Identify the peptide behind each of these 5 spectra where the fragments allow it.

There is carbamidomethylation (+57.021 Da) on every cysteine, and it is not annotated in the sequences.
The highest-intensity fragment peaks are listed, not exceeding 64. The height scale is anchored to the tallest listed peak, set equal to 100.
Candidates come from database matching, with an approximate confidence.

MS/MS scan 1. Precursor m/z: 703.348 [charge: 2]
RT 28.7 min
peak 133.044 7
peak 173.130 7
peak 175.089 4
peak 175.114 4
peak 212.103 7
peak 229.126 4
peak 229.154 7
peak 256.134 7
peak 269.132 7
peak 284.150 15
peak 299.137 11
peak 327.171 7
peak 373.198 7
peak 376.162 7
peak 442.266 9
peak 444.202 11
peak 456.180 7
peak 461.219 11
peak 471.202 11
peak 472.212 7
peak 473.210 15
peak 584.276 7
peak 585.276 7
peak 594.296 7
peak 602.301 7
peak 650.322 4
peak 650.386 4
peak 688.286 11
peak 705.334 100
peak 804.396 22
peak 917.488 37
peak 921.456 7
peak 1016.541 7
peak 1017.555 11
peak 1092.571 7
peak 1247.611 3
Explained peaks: y7 = 705.33; y8 = 804.40; y9 = 917.49; y10 = 1016.54; y12 = 1247.61; b6 = 602.30; b3-H2O = 212.10; b5-H2O = 471.20; b6-H2O = 584.28; Imm-C(cam) = 133.04
Ranked matches:
#1 SAACVLVPGGFGDR	0.90

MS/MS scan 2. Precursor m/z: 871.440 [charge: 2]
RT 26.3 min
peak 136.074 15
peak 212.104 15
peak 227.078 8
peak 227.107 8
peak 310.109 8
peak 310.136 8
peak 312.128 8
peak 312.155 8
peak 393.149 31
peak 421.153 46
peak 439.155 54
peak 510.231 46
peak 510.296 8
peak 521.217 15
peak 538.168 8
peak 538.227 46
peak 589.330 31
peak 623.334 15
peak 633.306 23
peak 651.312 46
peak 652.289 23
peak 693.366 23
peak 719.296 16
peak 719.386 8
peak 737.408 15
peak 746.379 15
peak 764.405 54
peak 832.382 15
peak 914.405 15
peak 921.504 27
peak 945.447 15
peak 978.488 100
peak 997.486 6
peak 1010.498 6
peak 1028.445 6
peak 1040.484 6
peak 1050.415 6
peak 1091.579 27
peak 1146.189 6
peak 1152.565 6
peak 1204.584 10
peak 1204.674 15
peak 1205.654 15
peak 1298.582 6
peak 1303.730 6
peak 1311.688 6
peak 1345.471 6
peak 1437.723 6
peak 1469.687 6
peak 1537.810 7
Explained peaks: y6 = 589.33; y9 = 978.49; y10 = 1091.58; y11 = 1204.67; y12 = 1303.73; b4 = 439.16; b5 = 538.23; b6 = 651.31; b7 = 764.41; y14-H2O = 1537.81; b4-H2O = 421.15; b6-H2O = 633.31; b7-H2O = 746.38; a5 = 510.23; Imm-Y = 136.07
Ranked matches:
#1 EGDHVLLPEYGGSQIK	0.90

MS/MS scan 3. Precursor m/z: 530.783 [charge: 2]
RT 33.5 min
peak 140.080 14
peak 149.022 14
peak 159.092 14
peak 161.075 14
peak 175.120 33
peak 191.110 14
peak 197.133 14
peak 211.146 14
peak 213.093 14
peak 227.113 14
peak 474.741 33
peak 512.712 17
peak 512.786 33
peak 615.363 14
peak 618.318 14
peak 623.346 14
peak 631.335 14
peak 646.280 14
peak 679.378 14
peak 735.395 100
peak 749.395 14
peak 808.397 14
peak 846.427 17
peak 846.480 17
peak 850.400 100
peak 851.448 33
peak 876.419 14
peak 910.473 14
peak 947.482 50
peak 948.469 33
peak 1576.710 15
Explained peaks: y1 = 175.12; y5 = 735.40; y7 = 947.48; b2 = 211.15; Imm-W = 159.09
Ranked matches:
#1 IPDWFLNR	0.65

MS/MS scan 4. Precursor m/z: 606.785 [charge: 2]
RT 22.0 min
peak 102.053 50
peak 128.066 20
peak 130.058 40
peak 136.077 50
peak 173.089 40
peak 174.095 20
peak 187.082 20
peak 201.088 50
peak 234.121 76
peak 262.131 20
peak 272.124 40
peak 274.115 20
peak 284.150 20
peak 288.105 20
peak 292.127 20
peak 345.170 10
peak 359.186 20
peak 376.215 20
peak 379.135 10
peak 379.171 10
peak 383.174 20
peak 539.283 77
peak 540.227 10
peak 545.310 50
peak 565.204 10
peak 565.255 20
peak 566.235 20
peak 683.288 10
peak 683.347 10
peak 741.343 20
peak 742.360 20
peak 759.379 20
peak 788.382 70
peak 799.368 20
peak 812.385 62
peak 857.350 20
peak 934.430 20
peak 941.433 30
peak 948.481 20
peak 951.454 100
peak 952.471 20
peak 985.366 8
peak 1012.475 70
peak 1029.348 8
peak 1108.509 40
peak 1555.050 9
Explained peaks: y3 = 376.22; y4 = 539.28; y6 = 812.39; y7 = 941.43; y8 = 1012.48; b2 = 201.09; b3 = 272.12; y3-NH3 = 359.19; a2 = 173.09; Imm-Y = 136.08
Ranked matches:
#1 AEAESWYQTK	0.60

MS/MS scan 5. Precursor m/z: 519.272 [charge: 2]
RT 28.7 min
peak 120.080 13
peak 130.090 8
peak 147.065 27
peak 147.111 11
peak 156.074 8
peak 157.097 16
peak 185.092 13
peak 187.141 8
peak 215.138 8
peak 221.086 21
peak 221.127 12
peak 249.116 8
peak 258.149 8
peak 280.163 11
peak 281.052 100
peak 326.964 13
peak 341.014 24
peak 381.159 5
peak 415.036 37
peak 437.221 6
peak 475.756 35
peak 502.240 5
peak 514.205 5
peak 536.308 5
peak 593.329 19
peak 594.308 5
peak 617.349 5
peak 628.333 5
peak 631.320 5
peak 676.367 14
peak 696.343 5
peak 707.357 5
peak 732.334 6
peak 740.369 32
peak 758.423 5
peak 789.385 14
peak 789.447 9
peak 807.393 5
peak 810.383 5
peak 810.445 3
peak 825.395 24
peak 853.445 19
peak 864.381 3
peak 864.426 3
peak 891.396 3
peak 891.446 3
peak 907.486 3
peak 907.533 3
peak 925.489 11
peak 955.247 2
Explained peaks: y1 = 147.11; y4 = 536.31; y5 = 593.33; y6 = 740.37; y7 = 853.45; y8^2 = 475.76; b2 = 185.09; b5 = 502.24; y2-H2O = 258.15; y6-CH4SO = 676.37; y7-CH4SO = 789.45; b3-H2O = 280.16; a2 = 157.10; Imm-F = 120.08
Ranked matches:
#1 SPLM[Oxidation]GIFEK	0.85

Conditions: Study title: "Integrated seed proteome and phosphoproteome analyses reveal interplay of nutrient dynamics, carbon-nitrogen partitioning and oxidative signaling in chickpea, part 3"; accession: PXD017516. Sampled organism(s): Cicer arietinum. Phosphoproteome study of chickpea seeds across three sequential developmental phases (nutrient synthesis, accumulation and utilization), spanning the photoheterotrophic developing seed to mature and germinating seeds. TiO2-enriched phosphopeptides from each phase were analysed in triplicate. Phenol extraction with methanolic ammonium acetate precipitation, TFE-based in-solution trypsin digestion, TiO2 phosphopeptide enrichment; LC-MS/MS on TripleTOF 6600. Protease for the digest: trypsin. The experiment used TripleTOF 6600 as its mass spectrometer.